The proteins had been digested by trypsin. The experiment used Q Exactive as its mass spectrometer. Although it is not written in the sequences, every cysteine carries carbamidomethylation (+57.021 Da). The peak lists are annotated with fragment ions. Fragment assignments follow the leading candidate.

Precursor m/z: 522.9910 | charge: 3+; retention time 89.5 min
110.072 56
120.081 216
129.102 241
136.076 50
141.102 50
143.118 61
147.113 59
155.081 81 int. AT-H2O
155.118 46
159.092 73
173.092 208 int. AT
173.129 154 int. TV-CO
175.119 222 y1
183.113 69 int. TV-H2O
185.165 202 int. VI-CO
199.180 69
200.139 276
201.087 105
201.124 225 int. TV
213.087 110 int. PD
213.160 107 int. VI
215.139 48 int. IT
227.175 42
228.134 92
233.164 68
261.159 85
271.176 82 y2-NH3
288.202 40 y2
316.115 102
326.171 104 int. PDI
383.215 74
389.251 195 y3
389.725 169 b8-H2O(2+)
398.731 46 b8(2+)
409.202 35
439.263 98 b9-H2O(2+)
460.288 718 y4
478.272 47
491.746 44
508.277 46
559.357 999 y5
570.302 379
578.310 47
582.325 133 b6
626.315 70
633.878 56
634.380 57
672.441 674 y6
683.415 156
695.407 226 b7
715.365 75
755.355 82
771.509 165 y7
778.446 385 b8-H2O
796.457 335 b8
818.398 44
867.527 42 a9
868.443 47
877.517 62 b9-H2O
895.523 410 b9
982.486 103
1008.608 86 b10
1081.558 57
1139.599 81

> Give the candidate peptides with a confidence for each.
AGLKPDITVIVATIR
Estimated confidence: confident
Likely interfering peptide: AEDIPDLVHHFFK (3+), giving y1 147.113, b2 201.087, b3 316.115, y4 578.310, y5 715.365, y9 1139.599